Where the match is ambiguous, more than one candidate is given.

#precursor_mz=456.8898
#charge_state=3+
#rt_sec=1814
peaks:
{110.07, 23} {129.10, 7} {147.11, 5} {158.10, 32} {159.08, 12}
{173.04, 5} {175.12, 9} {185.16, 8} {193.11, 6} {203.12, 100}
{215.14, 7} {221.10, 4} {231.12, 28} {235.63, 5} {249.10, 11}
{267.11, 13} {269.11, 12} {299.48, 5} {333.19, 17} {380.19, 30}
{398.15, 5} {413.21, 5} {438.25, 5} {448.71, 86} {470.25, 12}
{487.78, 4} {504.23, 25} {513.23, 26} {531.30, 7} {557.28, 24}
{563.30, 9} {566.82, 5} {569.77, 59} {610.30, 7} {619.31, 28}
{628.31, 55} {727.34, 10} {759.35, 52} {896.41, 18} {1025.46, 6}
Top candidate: MVIEHMASHGTR (almost certain, 99%)
Mods: none
Calculated monoisotopic mass: 1367.6438 Da
Precursor error: +2.7 ppm
Source protein: Thioredoxin reductase 2, mitochondrial (TXNRD2, Q9NNW7)
Protein positions: 263-274
Neutral mass: 1367.648 Da
Stretches of unproven order: G10-T11
Explained peaks:
* 110.07 = immonium H
* 159.08 = int. AS
* 175.12 = y1
* 203.12 = a2
* 231.12 = b2
* 235.63 = y4²⁺
* 249.10 = int. EH-H2O
* 267.11 = int. EH
* 269.11 = int. HM
* 333.19 = y3
* 398.15 = int. EHM
* 413.21 = y11³⁺
* 448.71 = y8²⁺
* 470.25 = y4
* 504.23 = y9-H2O²⁺
* 513.23 = y9²⁺
* 557.28 = y5
* 569.77 = y10²⁺
* 610.30 = b5
* 619.31 = y11²⁺
* 628.31 = y6
* 759.35 = y7
* 896.41 = y8
* 1025.46 = y9

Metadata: The origin of the sample is Homo sapiens. The data were collected using HCD fragmentation.